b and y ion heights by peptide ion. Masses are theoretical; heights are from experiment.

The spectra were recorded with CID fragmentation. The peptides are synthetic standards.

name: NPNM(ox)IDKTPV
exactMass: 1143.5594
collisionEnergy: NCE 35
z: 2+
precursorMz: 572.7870
masses: [212.103, 215.139, 316.187, 444.282, 465.721, 467.239, 473.181, 514.247, 515.766, 559.309, 586.265, 672.393, 701.292, 819.428, 829.387, 930.435, 933.471]
heights: [20, 729, 90, 50, 80, 130, 50, 190, 300, 50, 40, 50, 60, 60, 160, 999, 20]
annotation: ["b2", "y2", "y3", "y4", "b8^2", "y8^2", "b4", "b9^2", "y9^2", "y5", "b5", "y6", "b6", "y7", "b7", "b8", "y8"]

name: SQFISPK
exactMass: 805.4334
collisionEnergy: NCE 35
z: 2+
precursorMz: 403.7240
masses: [216.098, 244.166, 331.198, 360.208, 363.166, 444.282, 476.250, 563.282, 591.350]
heights: [430, 30, 200, 10, 120, 160, 90, 20, 999]
annotation: ["b2", "y2", "y3", "y6^2", "b3", "y4", "b4", "b5", "y5"]

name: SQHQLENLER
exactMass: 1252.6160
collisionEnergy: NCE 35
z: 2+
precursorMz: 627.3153
masses: [216.098, 304.162, 353.157, 417.246, 481.215, 519.770, 531.289, 583.799, 594.299, 660.331, 723.342, 773.415, 837.385, 901.474, 950.469, 1038.533, 1079.512]
heights: [10, 20, 50, 20, 90, 999, 100, 20, 90, 150, 50, 280, 10, 250, 20, 120, 30]
annotation: ["b2", "y2", "b3", "y3", "b4", "y8^2", "y4", "y9^2", "b5", "y5", "b6", "y6", "b7", "y7", "b8", "y8", "b9"]

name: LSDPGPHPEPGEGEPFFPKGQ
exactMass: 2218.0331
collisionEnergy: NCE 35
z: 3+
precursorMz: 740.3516
masses: [316.150, 332.193, 410.721, 413.203, 429.246, 465.719, 470.225, 475.243, 542.757, 567.277, 568.275, 576.314, 596.785, 607.278, 635.789, 645.312, 700.310, 704.336, 723.382, 758.359, 820.435, 822.370, 895.905, 952.452, 1006.499, 1008.479, 1009.966, 1036.989, 1084.506, 1399.612]
heights: [90, 50, 869, 30, 250, 30, 100, 70, 30, 100, 80, 310, 270, 170, 190, 290, 999, 50, 370, 30, 529, 150, 140, 509, 50, 110, 60, 20, 70, 170]
annotation: ["b3", "y3", "y7^2", "b4", "y4", "b9^2", "b5", "y8^2", "b11^2", "b6", "y10^2", "y5", "y11^2", "b12^2", "b13^2", "y12^2", "b14^2", "b7", "y6", "y14^2", "y7", "b16^2", "b17^2", "y18^2", "y9", "b19^2", "y19^2", "b20^2", "b11", "b14"]

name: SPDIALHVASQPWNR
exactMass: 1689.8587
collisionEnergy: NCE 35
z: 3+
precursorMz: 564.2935
masses: [175.119, 185.092, 286.651, 289.162, 300.119, 350.680, 367.695, 394.196, 413.203, 417.229, 429.714, 452.748, 475.241, 479.249, 484.240, 496.264, 547.778, 572.294, 597.324, 604.320, 608.820, 639.839, 696.381, 700.353, 701.859, 734.383, 753.894, 758.881, 787.385, 802.421, 833.452, 858.422, 904.489, 957.490, 991.521, 1119.579]
heights: [29, 59, 250, 44, 147, 29, 162, 44, 147, 250, 29, 235, 103, 118, 118, 176, 118, 940, 59, 162, 29, 602, 309, 176, 44, 147, 999, 29, 309, 103, 73, 206, 132, 88, 44, 59]
annotation: ["y1", "b2", "y4^2", "y2", "b3", "y5^2", "b7^2", "y6^2", "b4", "b8^2", "y7^2", "b9^2", "y3", "y8^2", "b5", "b10^2", "y9^2", "y4", "b6", "y10^2", "b12^2", "y11^2", "y12^2", "y5", "b13^2", "b7", "y13^2", "b14^2", "y6", "y14^2", "b8", "y7", "b9", "y8", "b10", "b11"]

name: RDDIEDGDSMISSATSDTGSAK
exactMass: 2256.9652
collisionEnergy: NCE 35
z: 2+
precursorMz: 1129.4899
masses: [362.203, 387.162, 463.251, 500.246, 578.278, 629.289, 665.310, 671.811, 711.296, 729.325, 744.316, 757.836, 766.358, 797.339, 801.337, 815.349, 837.395, 879.870, 898.368, 916.364, 924.427, 936.412, 993.926, 1003.396, 1011.459, 1020.919, 1051.439, 1056.437, 1134.437, 1247.521, 1255.583, 1334.553, 1342.615, 1421.585, 1457.642, 1492.622, 1514.664, 1593.670, 1629.691, 1680.702, 1758.733, 1795.729, 1871.818, 1896.776, 1953.798, 1986.844]
heights: [20, 130, 240, 30, 60, 130, 90, 50, 10, 10, 999, 20, 100, 10, 30, 10, 100, 20, 40, 689, 110, 30, 30, 50, 300, 20, 30, 50, 50, 350, 50, 70, 559, 60, 10, 90, 629, 60, 70, 20, 10, 260, 70, 20, 20, 50]
annotation: ["y4", "b3", "y5", "b4", "y6", "b5", "y7", "y14^2", "b13^2", "y15^2", "b6", "y16^2", "y8", "b15^2", "b7", "y17^2", "y9", "y18^2", "b17^2", "b8", "y10", "y19^2", "y20^2", "b9", "y11", "b20^2", "y21^2", "b21^2", "b10", "b11", "y13", "b12", "y14", "b13", "y15", "b14", "y16", "b15", "y17", "b16", "y18", "b17", "y19", "b18", "b19", "y20"]

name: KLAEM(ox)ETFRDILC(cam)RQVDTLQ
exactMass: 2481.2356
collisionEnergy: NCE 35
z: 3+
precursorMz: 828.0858
masses: [260.160, 295.154, 313.223, 361.208, 442.266, 476.235, 561.784, 619.298, 675.840, 680.848, 703.362, 718.344, 732.382, 758.899, 812.397, 819.392, 859.463, 882.957, 890.448, 947.478, 954.477, 966.460, 1004.011, 1019.494, 1020.996, 1061.525, 1085.517, 1112.048, 1121.036, 1122.561, 1132.578, 1168.590, 1177.578, 1245.662]
heights: [30, 10, 10, 20, 30, 10, 20, 110, 40, 20, 30, 120, 70, 100, 20, 80, 30, 80, 50, 40, 40, 20, 150, 50, 120, 420, 110, 290, 639, 300, 50, 999, 549, 60]
annotation: ["y2", "b5^2", "b3", "y3", "b4", "y4", "b9^2", "b10^2", "b11^2", "y11^2", "y6", "b6", "b12^2", "y12^2", "b13^2", "b7", "y7", "y14^2", "b14^2", "y15^2", "b15^2", "b8", "b16^2", "y8", "y16^2", "b17^2", "y17^2", "b18^2", "y18^2", "b9", "y9", "b19^2", "y19^2", "y10"]

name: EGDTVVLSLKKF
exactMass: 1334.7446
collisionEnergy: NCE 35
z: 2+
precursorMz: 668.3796
masses: [294.181, 302.098, 368.242, 403.146, 417.776, 422.276, 467.310, 502.214, 517.834, 521.793, 535.360, 575.348, 585.840, 601.283, 603.858, 622.392, 714.367, 735.476, 801.399, 834.545, 914.483, 933.613, 1034.661, 1042.578, 1149.688, 1170.673, 1206.709]
heights: [300, 70, 50, 60, 30, 190, 90, 200, 529, 80, 180, 190, 220, 260, 350, 699, 130, 769, 80, 999, 100, 220, 90, 140, 30, 70, 20]
annotation: ["y2", "b3", "y6^2", "b4", "y7^2", "y3", "y8^2", "b5", "y9^2", "b10^2", "y4", "y10^2", "b11^2", "b6", "y11^2", "y5", "b7", "y6", "b8", "y7", "b9", "y8", "y9", "b10", "y10", "b11", "y11"]